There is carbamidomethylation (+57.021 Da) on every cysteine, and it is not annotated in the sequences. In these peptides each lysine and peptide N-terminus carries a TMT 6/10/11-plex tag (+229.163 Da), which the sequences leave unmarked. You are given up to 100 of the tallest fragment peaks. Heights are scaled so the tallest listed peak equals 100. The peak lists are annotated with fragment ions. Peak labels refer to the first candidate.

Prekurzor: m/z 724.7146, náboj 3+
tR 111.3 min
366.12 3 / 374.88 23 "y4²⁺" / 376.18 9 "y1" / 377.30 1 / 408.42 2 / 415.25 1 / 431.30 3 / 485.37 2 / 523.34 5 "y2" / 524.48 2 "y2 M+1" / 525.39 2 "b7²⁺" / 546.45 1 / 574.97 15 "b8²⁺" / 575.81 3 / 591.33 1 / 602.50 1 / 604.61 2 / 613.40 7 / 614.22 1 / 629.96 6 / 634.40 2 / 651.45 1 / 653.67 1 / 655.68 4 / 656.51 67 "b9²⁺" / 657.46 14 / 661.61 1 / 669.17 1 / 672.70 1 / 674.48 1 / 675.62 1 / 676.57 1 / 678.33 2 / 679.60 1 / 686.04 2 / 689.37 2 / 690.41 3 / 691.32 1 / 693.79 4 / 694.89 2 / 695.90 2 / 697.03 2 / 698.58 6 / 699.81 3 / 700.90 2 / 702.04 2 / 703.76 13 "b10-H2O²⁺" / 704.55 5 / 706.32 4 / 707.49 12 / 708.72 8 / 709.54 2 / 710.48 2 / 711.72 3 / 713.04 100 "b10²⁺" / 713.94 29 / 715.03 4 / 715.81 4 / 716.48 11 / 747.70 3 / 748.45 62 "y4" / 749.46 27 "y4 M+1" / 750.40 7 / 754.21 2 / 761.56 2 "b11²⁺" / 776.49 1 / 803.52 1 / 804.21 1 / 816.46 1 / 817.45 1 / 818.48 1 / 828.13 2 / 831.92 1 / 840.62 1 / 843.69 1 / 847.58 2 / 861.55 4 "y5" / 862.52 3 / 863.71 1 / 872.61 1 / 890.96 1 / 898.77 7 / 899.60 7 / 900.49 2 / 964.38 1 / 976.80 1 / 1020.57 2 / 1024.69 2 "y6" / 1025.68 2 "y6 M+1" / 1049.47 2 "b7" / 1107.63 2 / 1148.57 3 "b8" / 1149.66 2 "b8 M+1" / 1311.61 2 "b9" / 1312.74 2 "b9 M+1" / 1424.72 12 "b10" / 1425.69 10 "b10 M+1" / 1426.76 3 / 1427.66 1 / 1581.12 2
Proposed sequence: M[Oxidation]AEDEVEVYIPQFK
Assignment confidence: 99%
Other candidates: -
Modifications: oxidation on M1 | Mass error: -0.3 ppm | Bond coverage: 7 of 13 | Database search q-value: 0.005 | Protein's organism: Homo sapiens

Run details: Species of origin: Homo sapiens. Sample details: material: GFP-trap pulldown from cultured cells; treatment: GFP-trap pull-down; method: TMT 10plex, high-pH fractionated, SPS-MS3, Proteome Discoverer result file. The digesting enzyme was trypsin. Which fragmentation method? CID. The fragment scans are low resolution (about ±0.5 m/z).